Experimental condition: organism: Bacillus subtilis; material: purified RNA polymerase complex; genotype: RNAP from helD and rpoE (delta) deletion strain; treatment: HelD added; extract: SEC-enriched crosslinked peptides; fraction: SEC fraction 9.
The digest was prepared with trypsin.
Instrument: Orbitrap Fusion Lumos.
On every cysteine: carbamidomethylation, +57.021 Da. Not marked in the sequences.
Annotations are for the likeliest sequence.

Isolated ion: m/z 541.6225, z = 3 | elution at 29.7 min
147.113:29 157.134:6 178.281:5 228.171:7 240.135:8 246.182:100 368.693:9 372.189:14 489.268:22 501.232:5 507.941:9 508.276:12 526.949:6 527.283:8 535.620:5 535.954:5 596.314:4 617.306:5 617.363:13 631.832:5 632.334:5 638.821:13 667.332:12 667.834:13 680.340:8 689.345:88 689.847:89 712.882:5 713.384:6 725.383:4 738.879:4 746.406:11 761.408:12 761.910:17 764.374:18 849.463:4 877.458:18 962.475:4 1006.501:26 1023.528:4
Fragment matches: 147.113 -> y1, 246.182 -> y2, 489.268 -> y5, 617.363 -> y6, 746.406 -> y7, 712.882 -> y12 2+, 761.408 -> y13 2+, 507.941 -> y13 3+, 617.306 -> b5, 764.374 -> b6, 877.458 -> b7, 1006.501 -> b8, 596.314 -> b10 2+, 631.832 -> b11 2+, 689.345 -> b12 2+, 738.879 -> b13 2+, 228.171 -> y2-H2O, 680.340 -> b12-H2O 2+, 849.463 -> a7, 535.620 -> precursor-H2O 3+, 372.189 -> internal KGAD, 508.276 -> y13 3+ 13C, 535.954 -> precursor-H2O 3+ 13C, 632.334 -> b11 2+ 13C, 689.847 -> b12 2+ 13C, 713.384 -> y12 2+ 13C, 761.910 -> y13 2+ 13C
Call: TPDRFFLEKGADVK, probability 99%
Formula: C74H115N19O22
Monoisotopic mass: 1621.8464 Da
Error: -0.5 ppm
Cleavages seen: 11 of 13
Residues whose order the peaks leave open: D3-F5